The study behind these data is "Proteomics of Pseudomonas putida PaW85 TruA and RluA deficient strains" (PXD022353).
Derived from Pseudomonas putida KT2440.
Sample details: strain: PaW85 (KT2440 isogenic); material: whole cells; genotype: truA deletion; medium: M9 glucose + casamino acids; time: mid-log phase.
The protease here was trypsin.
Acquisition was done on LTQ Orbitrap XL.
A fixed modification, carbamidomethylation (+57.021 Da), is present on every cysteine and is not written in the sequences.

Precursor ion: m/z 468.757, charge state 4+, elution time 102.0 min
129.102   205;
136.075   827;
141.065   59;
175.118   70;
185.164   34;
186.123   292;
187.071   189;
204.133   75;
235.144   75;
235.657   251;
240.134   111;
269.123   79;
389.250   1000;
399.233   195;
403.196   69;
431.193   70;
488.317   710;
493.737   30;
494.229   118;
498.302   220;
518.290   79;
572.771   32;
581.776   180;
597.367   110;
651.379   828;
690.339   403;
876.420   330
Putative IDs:
1. GKNVVVLGTQWGDEGKGK [90%]
PTMs: none
Calculated monoisotopic mass: 1870.9901 Da
Explained intensity: 52%
Bonds covered: 10 of 17
From protein: Adenylosuccinate synthetase (purA, Q88DD8)
Protein positions: 2-19
Species: Pseudomonas putida
Measured neutral mass: 1870.999 Da
Order not fixed by the main ion series: G1-K2, N3-V4, G8-Q10, G12-D13, G15-K16, G17-K18
Ions assigned:
m/z 389.250: y4
m/z 690.339: y7
m/z 876.420: y8
m/z 186.123: b2
m/z 498.302: b5
m/z 129.102: y1-H2O
m/z 399.233: b4
m/z 187.071: int EG
m/z 581.776: y11²⁺
m/z 494.229: y9-NH3²⁺
m/z 597.367: b6
m/z 518.290: y5
m/z 204.133: y2
m/z 572.771: y11-H2O²⁺
m/z 493.737: y9-H2O²⁺